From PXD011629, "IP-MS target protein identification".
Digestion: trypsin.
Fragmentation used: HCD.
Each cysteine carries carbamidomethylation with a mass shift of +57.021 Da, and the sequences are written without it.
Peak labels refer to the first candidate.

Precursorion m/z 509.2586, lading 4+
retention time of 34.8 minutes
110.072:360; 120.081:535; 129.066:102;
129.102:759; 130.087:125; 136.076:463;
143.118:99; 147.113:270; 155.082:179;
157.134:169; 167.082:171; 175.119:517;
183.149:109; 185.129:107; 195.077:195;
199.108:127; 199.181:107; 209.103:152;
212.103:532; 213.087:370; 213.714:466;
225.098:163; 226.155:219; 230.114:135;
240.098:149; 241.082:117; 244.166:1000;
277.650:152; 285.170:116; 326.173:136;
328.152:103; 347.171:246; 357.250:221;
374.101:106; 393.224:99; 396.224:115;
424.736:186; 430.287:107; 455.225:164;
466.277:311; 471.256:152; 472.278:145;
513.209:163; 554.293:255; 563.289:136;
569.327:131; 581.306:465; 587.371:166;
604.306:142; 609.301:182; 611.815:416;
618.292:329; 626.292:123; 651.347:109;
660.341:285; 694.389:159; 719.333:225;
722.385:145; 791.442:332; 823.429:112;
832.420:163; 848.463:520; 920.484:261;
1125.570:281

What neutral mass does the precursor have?
Take the m/z, subtract 1.00728, multiply what remains by 4, and you get 2033.005 Da.

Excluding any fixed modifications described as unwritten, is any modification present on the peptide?
Yes, report oxidation on M5.

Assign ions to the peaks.
y1: 175.12
y3: 466.28
y4: 581.31
y5: 694.39
y6: 791.44
y6++: 396.22
y7: 848.46
y7++: 424.74
y10: 1125.57
y10++: 563.29
y11++: 611.82
y12++: 660.34
b4: 471.26
b5: 618.29
b8++: 455.23
b5-CH4SO: 554.29
b6-CH4SO: 651.35
internal PGG: 212.10
internal PID: 326.17
Imm-Y: 136.08

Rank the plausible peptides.
#1 VKQDM[Oxidation]PPPGGYGPIDYKR | very high, 99%

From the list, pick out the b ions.
b4, b5 and b8.

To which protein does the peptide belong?
NADH dehydrogenase [ubiquinone] 1 alpha subcomplex subunit 13 (NDUFA13, Q9P0J0, Homo sapiens), residues 6 to 23.